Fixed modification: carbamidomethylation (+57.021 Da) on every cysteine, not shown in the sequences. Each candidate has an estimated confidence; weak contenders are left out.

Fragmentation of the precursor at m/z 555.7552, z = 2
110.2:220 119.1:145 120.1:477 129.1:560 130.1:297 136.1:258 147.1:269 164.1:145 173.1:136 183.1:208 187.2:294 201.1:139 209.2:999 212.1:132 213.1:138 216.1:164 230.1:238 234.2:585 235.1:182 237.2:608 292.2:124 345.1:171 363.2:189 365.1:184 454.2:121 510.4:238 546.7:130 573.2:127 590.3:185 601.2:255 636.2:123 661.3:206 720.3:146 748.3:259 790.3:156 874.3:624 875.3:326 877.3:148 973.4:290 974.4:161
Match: HVGCFFESK
ID confidence: 99%
PTMs: only the fixed ones | Mass error: -0.5 ppm | Matched intensity: 66% | Precursor neutral mass: 1109.496 Da | Stretches of unproven order: G3-C4
Peak labels:
- 147.1: y1
- 234.2: y2
- 363.2: y3
- 510.4: y4
- 874.3: y7
- 973.4: y8
- 237.2: b2
- 454.2: b4
- 601.2: b5
- 748.3: b6
- 877.3: b7
- 129.1: y1-H2O
- 216.1: y2-H2O
- 345.1: y3-H2O
- 209.2: a2
- 573.2: a5
- 720.3: a6
- 546.7: p-H2O²⁺
- 120.1: imm F
- 875.3: y7 isotope
- 974.4: y8 isotope

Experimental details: The biological material was derived from Plasmodium berghei anka. Recorded for this sample: strain: ANKA. The fragment scans are low resolution (about ±0.5 m/z).